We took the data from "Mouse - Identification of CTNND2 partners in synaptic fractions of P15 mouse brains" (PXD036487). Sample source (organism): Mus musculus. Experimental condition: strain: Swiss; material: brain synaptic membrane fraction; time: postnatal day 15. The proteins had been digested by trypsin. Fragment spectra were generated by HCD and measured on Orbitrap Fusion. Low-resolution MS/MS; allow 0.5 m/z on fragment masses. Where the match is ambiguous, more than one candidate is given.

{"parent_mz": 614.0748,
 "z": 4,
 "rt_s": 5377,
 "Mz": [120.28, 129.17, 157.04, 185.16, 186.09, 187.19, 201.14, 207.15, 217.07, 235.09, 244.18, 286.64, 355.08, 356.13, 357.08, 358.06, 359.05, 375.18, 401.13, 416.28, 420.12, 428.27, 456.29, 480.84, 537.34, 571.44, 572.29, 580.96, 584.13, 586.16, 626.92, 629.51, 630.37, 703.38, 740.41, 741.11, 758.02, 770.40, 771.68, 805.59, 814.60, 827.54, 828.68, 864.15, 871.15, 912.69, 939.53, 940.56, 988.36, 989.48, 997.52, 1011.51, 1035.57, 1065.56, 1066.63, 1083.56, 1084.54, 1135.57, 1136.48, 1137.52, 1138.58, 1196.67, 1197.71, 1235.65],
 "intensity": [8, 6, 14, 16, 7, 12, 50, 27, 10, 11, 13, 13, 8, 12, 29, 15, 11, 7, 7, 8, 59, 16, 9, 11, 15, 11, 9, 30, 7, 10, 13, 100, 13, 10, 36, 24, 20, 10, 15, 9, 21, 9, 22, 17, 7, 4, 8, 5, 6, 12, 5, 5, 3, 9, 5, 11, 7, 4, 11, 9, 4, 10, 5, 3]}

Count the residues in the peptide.
23 residues long.

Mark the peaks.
{"F immonium": 120.28, "y1-H2O": 157.04, "a2": 207.15, "b2-H2O": 217.07, "b2": 235.09, "y5++": 286.64, "b6++": 357.08, "y8++": 416.28, "y12+++": 420.12, "y3": 428.27, "y9++": 480.84, "y10++ or y16-H2O+++": 537.34, "y11++": 580.96, "y18+++": 626.92, "y12++": 629.51, "y21+++": 740.41, "y15++": 758.02, "y16-H2O++": 805.59, "y16++": 814.60, "y17++": 871.15, "b10-H2O": 1065.56, "b10-H2O iso1": 1066.63, "b10": 1083.56, "b10 iso1": 1084.54, "b11": 1196.67, "b11 iso1": 1197.71}

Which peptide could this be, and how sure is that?
SFLLDHLLSGLPSLESGDSGRPR
Est. probability: 0.99

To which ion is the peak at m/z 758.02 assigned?
Identity of m/z 758.02: y15++ - the last 15 residues (SGLPSLESGDSGRPR), charge 2+.

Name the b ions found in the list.
b2, b6, b10 and b11.